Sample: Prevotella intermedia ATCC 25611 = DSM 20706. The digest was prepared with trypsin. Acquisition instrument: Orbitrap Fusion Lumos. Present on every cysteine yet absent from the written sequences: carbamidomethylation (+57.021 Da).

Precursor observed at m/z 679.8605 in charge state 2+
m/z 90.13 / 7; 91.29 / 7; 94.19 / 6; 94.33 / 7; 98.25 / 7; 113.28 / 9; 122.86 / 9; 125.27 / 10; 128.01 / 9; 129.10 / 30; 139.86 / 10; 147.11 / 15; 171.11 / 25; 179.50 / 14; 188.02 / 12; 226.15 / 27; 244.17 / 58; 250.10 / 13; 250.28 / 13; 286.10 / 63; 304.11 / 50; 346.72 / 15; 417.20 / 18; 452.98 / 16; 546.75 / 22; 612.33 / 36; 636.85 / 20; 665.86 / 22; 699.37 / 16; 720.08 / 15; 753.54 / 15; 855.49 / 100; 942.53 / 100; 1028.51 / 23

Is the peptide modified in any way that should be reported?
None.

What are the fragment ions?
129.10 y1-H2O, 147.11 y1, 226.15 y2-H2O, 244.17 y2, 286.10 b3-H2O, 304.11 b3, 417.20 b4, 612.33 y6-H2O, 855.49 y8, 942.53 y9

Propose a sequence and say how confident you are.
1. SSEISPKAEVSPK	0.99